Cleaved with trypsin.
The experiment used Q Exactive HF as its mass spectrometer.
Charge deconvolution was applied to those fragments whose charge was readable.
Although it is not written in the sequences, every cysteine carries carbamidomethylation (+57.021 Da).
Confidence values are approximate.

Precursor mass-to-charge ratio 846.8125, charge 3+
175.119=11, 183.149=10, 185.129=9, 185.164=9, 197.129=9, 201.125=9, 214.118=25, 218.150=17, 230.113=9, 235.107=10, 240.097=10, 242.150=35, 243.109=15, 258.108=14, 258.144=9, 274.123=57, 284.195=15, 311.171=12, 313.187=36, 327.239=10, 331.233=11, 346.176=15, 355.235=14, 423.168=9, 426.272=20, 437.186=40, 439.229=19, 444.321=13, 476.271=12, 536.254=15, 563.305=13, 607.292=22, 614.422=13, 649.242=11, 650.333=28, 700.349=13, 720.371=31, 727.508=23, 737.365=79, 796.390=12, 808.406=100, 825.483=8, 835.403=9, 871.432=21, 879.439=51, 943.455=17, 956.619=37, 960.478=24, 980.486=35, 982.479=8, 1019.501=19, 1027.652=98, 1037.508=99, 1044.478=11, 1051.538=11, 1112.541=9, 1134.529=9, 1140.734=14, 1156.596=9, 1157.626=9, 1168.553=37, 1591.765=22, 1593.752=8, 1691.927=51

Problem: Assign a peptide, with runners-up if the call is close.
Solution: AGLITNFNEPVNQIATQIAVLIAK (99%)

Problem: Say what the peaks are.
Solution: 201.125 is y2-NH3, 218.150 is y2, 242.150 is b3, 284.195 is internal-GLI, 311.171 is internal-PVN, 313.187 is internal-QIA, 327.239 is a4, 331.233 is y3, 355.235 is b4, 439.229 is internal-PVNQ, 444.321 is y4, 614.422 is y6, 727.508 is y7, 943.455 is b9-NH3, 956.619 is y9, 960.478 is b9, 1027.652 is y10, 1140.734 is y11, 1156.596 is b11